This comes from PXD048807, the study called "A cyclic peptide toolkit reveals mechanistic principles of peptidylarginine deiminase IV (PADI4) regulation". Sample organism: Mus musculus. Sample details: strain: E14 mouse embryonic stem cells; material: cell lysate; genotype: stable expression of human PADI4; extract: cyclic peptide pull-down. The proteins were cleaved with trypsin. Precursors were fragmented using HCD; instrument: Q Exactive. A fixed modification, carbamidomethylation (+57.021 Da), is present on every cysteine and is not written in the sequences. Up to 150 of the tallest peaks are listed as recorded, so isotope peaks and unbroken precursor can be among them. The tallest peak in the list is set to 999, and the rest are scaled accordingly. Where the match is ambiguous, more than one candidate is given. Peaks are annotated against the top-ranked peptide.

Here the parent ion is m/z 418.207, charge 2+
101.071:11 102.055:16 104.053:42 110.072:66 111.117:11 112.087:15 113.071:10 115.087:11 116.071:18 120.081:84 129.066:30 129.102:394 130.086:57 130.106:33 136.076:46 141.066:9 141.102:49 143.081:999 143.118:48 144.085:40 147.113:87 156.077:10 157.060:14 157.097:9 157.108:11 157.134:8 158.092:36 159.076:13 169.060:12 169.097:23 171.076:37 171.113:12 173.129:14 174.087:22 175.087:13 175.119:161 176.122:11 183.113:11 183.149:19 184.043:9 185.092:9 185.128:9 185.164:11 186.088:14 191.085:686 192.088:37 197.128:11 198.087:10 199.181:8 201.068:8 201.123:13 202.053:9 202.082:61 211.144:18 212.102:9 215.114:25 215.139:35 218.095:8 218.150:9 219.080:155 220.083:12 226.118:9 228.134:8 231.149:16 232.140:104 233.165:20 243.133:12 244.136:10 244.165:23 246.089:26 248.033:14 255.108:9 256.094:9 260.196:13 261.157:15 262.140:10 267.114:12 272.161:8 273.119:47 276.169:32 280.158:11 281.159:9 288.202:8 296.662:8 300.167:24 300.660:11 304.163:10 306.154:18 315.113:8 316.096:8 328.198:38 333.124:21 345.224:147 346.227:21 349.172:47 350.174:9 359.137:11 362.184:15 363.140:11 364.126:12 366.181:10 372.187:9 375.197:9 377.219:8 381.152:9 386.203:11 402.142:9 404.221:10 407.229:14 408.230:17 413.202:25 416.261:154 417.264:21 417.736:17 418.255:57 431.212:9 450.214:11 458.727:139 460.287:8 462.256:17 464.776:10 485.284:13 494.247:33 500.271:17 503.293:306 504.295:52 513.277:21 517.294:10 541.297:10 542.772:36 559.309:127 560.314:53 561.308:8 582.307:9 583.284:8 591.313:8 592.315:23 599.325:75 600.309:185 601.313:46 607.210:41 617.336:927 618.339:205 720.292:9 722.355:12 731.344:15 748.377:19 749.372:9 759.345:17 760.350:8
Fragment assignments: 617.336 -> y6 | 191.085 -> a2 | 503.293 -> y5 | 618.339 -> y6 13C | 600.309 -> y6-NH3 | 175.119 -> y1 | 219.080 -> b2 | 416.261 -> y4 | 345.224 -> y3 | 232.140 -> y2 | 599.325 -> y6-H2O | 202.082 -> int. NS | 504.295 -> y5 13C | 143.118 -> int. LG-CO | 273.119 -> int. NSA | 601.313 -> y6-NH3 13C | 104.053 -> immonium M | 328.198 -> y3-NH3 | 192.088 -> a2 13C | 158.092 -> y1-NH3 | 246.089 -> int. MN | 215.114 -> y2-NH3 | 300.167 -> y6-H2O++ | 174.087 -> int. NS-CO | 333.124 -> b3 | 417.264 -> y4 13C | 346.227 -> y3 13C | 748.377 -> y7 | 731.344 -> y7-NH3 | 112.087 -> immonium R-NH3 | 159.076 -> int. SA | 485.284 -> y5-H2O | 220.083 -> b2 13C | 171.113 -> int. LG | 157.108 -> y1-H2O | 176.122 -> y1 13C | 300.660 -> y6-NH3++ | 386.203 -> int. NSAL | 366.181 -> y7-NH3++ | 185.128 -> int. AL | 255.108 -> int. NSA-H2O | 402.142 -> b4-H2O | 141.066 -> int. SA-H2O | 316.096 -> b3-NH3 | 315.113 -> b3-H2O | 218.095 -> int. MN-CO | 272.161 -> int. SAL | 201.068 -> b2-H2O | 157.134 -> int. AL-CO
Suggested sequence: SMNSALGR
Match probability: 99%
Elemental formula: C32H58N12O12S; Calculated mass: 834.4018 Da; Cleavages seen: 7 of 7; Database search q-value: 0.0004; Species: Mus musculus; Observed mass: 834.399 Da; Residues the ladder does not order: none